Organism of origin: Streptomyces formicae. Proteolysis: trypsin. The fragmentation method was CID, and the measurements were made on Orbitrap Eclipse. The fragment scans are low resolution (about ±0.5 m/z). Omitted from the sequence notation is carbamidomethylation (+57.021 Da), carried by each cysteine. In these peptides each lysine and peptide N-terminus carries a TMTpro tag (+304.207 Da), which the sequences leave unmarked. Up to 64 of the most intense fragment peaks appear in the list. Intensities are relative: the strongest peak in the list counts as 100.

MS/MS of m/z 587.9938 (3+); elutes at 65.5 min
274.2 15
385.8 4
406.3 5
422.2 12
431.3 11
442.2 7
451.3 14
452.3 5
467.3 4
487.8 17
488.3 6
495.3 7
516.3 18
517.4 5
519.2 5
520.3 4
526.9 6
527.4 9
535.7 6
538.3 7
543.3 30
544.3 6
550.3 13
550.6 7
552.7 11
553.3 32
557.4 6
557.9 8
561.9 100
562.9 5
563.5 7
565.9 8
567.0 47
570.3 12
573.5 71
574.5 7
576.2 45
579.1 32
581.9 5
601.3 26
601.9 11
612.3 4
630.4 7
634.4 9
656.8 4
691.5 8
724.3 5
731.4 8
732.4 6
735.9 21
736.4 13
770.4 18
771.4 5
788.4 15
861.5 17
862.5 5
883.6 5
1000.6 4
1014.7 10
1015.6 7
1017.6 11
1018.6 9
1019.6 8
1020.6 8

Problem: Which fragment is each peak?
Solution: 274.2: y2, 543.3: y5, 630.4: y6, 731.4: y7, 788.4: y8, 451.3: y9 2+, 861.5: b6, 487.8: b7 2+, 567.0: b9 2+, 612.3: y6-H2O, 770.4: y8-H2O, 550.3: y11-H2O 2+, 570.3: b3-H2O, 601.3: b10-H2O 2+, 735.9: b13-H2O 2+, 544.3: y5 iso1, 771.4: y8-H2O iso1, 862.5: b6 iso1

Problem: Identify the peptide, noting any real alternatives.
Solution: LVAGSELGTSPGDVR (99%)

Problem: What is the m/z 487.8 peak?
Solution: mz=487.8; ion=b7 2+; description=the first 7 residues (LVAGSEL), charge 2+

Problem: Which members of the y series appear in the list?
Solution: y2, y5, y6, y7, y8 and y9.

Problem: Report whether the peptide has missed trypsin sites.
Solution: Zero missed sites.